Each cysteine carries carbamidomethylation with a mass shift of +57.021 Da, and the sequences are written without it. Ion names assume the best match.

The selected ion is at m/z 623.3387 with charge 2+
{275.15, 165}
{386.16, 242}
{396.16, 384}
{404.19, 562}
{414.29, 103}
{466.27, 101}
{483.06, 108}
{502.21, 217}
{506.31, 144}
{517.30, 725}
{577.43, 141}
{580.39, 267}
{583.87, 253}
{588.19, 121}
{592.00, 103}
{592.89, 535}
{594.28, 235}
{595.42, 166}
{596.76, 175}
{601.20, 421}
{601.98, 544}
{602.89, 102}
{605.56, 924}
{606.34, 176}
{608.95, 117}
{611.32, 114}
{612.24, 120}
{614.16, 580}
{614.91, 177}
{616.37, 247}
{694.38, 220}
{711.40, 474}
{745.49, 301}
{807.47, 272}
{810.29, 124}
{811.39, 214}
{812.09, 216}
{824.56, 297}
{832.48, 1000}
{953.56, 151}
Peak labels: 275.15 -> y2+ +QK; 404.19 -> y3+ +E; 517.30 -> y4+ +L; 616.37 -> y5+ +V; 745.49 -> y6+ +E; 832.48 -> y7+ +S; 502.21 -> y8++ +K(carb); 414.29 -> b3+ +ELK(carb); 396.16 -> b3-H2O+; 612.24 -> b5-H2O+; 711.40 -> b6-H2O+; 953.56 -> b8-H2O+; 386.16 -> a3+ or y3-H2O+; 614.16 -> precursor-H2O++
Potential peptides:
#1 ELK(carb)SEVLEQK (probable, 85%)
#2 none of these (unlikely, 15%)
PTMs: carbamylation on K3; Molecular formula: C53H92N14O20; Explained intensity: 46%; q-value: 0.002; Source protein: Foldase protein PrsA (prsA, P24327); Precursor neutral mass: 1244.663 Da

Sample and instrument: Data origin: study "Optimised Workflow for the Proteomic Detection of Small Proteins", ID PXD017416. In terms of species, the sample is from Bacillus subtilis subsp. subtilis str. 168. Recorded for this sample: strain: 168 trp+; material: cells; extract: Lys-C digest; method: LTQ Orbitrap Elite, CID. Note that fragmentation was by CID. Expect fragment mass errors of up to 0.5 m/z.